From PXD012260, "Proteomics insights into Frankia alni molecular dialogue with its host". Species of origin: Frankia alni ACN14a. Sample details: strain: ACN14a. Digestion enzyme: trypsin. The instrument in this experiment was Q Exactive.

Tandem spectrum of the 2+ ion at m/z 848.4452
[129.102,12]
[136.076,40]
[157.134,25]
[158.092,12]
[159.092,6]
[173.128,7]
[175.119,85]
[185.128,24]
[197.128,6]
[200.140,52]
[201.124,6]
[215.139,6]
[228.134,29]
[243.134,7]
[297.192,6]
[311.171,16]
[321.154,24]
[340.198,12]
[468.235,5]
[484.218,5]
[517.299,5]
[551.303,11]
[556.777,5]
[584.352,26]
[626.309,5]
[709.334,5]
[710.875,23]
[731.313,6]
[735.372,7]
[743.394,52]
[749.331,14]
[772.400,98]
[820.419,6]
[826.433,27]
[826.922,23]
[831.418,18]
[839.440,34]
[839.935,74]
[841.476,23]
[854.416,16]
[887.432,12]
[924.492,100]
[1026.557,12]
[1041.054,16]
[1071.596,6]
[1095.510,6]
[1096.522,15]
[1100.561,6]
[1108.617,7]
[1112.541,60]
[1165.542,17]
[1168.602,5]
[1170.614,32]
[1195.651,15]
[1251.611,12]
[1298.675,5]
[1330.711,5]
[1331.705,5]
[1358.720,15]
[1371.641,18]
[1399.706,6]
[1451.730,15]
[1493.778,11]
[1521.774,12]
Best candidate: NITVRPQDLASYYR
Match confidence: firm
Modified residues: none | Precursor mass error: +1.1 ppm | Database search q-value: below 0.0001 | From protein: Uncharacterized protein (FRAAL6236, Q0RCG5) | Position in protein: 85-98 | Taxon: Frankia alni | Observed mass: 1694.876 Da | Residues whose order the peaks leave open: N1-I2, T3-R5, P6-Q7, L9-A10
Peak assignments: 175.119 y1, 772.400 y6, 887.432 y7, 1112.541 y9, 556.777 y9 2+, 228.134 b2, 584.352 b5, 924.492 b8, 1108.617 b10, 1195.651 b11, 1358.720 b12, 1521.774 b13, 158.092 y1-NH3, 321.154 y2-NH3, 484.218 y3-NH3, 1095.510 y9-NH3, 1251.611 y10-NH3, 626.309 y10-NH3 2+, 1451.730 y12-NH3, 311.171 b3-H2O, 200.140 a2, 1330.711 a12, 1493.778 a13, 839.440 precursor-H2O 2+, 839.935 precursor-NH3 2+, 173.128 int(TV-CO), 197.128 int(IT-H2O), 201.124 int(TV), 215.139 int(IT), 136.076 Y immonium, 1331.705 a12 isotope
Probably mixed in: AIITQGSGGAPVEVIER (2+), giving 185.128 b2, 841.476 y7, 1026.557 y10, 1170.614 y12, 1298.675 y13